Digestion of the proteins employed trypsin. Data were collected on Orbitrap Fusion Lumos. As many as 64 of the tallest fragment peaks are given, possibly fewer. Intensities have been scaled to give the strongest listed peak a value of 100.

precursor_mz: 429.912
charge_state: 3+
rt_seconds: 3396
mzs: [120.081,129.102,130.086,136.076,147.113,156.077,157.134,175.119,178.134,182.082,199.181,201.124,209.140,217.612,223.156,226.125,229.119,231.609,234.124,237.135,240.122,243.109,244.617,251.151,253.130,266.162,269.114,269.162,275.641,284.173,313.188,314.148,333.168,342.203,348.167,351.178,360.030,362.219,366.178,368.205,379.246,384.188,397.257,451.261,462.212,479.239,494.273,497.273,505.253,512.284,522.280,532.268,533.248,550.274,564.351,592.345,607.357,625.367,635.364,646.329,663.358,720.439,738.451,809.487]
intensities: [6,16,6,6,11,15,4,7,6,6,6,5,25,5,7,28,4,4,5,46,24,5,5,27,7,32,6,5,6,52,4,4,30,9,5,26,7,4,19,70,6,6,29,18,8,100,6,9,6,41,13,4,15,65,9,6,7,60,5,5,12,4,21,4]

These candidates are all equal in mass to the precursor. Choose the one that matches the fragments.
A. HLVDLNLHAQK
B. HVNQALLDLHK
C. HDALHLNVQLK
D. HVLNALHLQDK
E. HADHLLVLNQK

B, HVNQALLDLHK. Matched b and y ion counts: 2 for A, 15 for B, 1 for C, 2 for D and 1 for E.

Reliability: 0.99
Fragment annotation: 129.102 [y1-H2O], 130.086 [y1-NH3], 147.113 [y1], 201.124 [internal-LD-CO], 209.140 [a2], 223.156 [internal-LH-CO], 229.119 [internal-LD], 231.609 [b4-NH3²⁺], 237.135 [b2], 240.122 [b4²⁺], 243.109 [internal-NQ], 251.151 [internal-LH], 266.162 [y2-H2O], 275.641 [b5²⁺], 284.173 [y2], 313.188 [y5²⁺], 314.148 [internal-NQA], 333.168 [b3-H2O], 342.203 [internal-LLD], 351.178 [b3], 366.178 [internal-DLH], 379.246 [y3-H2O], 397.257 [y3], 462.212 [b4-NH3], 479.239 [b4], 494.273 [y4-H2O], 512.284 [y4], 522.280 [a5], 532.268 [b5-H2O], 533.248 [b5-NH3], 550.274 [b5], 607.357 [y5-H2O], 625.367 [y5], 635.364 [a6], 646.329 [b6-NH3], 663.358 [b6], 720.439 [y6-H2O], 738.451 [y6], 809.487 [y7]